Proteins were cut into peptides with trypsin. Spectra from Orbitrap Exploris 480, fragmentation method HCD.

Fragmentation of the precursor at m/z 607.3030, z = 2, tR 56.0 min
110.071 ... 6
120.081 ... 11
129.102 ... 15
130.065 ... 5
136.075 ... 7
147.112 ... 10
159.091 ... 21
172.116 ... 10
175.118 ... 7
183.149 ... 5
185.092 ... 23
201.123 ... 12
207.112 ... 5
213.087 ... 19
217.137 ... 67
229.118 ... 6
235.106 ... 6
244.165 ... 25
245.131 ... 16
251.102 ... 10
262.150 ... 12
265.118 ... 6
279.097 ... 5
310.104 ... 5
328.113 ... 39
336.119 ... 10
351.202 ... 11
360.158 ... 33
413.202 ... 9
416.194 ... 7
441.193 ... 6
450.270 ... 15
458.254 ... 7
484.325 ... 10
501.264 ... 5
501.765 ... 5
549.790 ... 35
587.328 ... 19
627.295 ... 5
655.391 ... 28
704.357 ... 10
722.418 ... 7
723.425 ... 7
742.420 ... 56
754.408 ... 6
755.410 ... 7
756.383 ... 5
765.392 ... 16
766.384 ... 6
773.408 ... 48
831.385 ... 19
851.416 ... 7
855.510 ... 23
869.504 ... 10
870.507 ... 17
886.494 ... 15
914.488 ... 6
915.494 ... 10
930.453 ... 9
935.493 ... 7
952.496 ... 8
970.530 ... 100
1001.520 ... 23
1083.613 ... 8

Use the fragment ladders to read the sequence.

The neutral mass of the precursor (m/z 607.3030, 2+) is 1212.591 Da.

y ladder, starting at 19.018 for water plus a proton, read from the C-terminus:
y1 147.112: +128.094 = K
y3 351.202: +204.090 = a mass that would fit F + G
y4 450.270: +99.068 = V
y5 587.328: +137.058 = H
y6 773.408: +186.080 = W
y7 886.494: +113.086 = L/I
y8 1001.520: +115.026 = D
Between the last y ion and the whole peptide (MH+): 212.08 = a mass that would fit D + P

Series: b; read from: N-terminus; start: a proton (1.007):
b2 213.087: +212.080 = a mass that would fit D + P
b3 328.113: +115.026 = D
b4 441.193: +113.080 = L/I

Result: [212.080 Da]DLWHV[204.090 Da]K, incomplete where a mass is shown. Leu and Ile weigh the same, so both are written L.

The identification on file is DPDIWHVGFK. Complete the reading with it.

- DP: calculated 212.080, observed 212.080
- GF: calculated 204.090, observed 204.090
Its calculated mass is 1212.593 Da, and the precursor gives 1212.591.

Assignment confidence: 99%
Annotated peaks:
  110.071 imm. H
  120.081 imm. F
  129.102 y1-H2O+
  147.112 y1+
  159.091 imm. W
  185.092 a2+
  213.087 b2+
  310.104 b3-H2O+
  328.113 b3+
  351.202 y3+
  413.202 a4+
  441.193 b4+
  450.270 y4+
  501.264 y8++
  501.765 y8++ 13C
  549.790 y9++
  587.328 y5+
  756.383 y6-NH3+
  773.408 y6+
  886.494 y7+
  1001.520 y8+
Probable co-eluting peptide: MIDLSGNPVLR (2+, m/z 607.83): y1+ 175.118, b2+ 245.131, b3+ 360.158, y4+ 484.325, y6+ 655.391, y7+ 742.420, y9+ 970.530, y10+ 1083.613